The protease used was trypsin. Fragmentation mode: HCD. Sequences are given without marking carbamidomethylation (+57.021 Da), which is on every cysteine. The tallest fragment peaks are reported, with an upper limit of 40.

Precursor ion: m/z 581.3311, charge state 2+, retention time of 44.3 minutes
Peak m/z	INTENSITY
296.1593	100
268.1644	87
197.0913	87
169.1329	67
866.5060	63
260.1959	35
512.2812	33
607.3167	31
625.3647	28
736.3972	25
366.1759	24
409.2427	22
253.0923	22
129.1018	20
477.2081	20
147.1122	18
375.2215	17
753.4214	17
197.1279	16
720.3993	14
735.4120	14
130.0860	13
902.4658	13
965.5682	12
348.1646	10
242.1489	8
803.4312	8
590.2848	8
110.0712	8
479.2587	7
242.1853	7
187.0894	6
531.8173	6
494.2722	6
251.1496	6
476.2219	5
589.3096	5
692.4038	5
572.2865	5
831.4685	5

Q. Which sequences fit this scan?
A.
- (+42.01)-GPVLQLHDLK: secure

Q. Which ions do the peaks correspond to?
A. 110.0712 = H immonium, 129.1018 = y1-H2O, 130.0860 = y1-NH3, 147.1122 = y1, 169.1329 = int. PV-CO, 197.0913 = b2, 197.1279 = int. PV, 242.1489 = int. LQ, 242.1853 = y2-H2O, 251.1496 = int. LH, 253.0923 = int. HD, 260.1959 = y2, 268.1644 = a3, 296.1593 = b3, 366.1759 = int. LHD, 375.2215 = y3, 409.2427 = b4, 479.2587 = int. LHDL, 494.2722 = y4-H2O, 512.2812 = y4, 531.8173 = y9 2+, 625.3647 = y5, 735.4120 = y6-H2O, 736.3972 = y6-NH3, 753.4214 = y6, 866.5060 = y7, 902.4658 = b8, 965.5682 = y8